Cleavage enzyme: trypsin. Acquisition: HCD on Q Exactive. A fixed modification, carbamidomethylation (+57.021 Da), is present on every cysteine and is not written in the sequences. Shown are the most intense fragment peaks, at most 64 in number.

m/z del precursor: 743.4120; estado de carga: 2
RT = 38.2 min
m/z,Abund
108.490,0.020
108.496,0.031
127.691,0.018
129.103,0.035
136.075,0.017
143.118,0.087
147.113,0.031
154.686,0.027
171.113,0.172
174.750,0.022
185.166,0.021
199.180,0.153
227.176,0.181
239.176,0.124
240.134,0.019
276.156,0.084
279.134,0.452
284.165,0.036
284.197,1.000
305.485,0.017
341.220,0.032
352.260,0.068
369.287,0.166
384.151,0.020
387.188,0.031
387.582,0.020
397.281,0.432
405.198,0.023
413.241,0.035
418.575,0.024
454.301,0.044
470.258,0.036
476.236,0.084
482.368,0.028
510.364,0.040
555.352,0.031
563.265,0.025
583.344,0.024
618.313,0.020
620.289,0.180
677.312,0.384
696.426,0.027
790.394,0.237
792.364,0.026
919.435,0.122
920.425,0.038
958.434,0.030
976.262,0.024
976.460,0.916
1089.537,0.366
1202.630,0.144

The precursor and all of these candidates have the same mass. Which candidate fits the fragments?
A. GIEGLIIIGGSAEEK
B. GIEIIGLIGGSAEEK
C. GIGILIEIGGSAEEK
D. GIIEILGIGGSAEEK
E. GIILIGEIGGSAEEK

E, peptide GIILIGEIGGSAEEK. The b and y ion matches total 12 for A, 12 for B, 13 for C, 13 for D and 17 for E.

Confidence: firm
What each peak is: 147.113 is y1, 276.156 is y2, 405.198 is y3, 476.236 is y4, 563.265 is y5, 620.289 is y6, 677.312 is y7, 790.394 is y8, 919.435 is y9, 976.460 is y10, 1089.537 is y11, 1202.630 is y12, 171.113 is b2, 284.197 is b3, 397.281 is b4, 510.364 is b5, 696.426 is b7, 129.103 is y1-H2O, 387.188 is y3-H2O, 143.118 is a2, 369.287 is a4, 482.368 is a5, 199.180 is internal II-CO, 227.176 is internal II, 413.241 is internal LIGE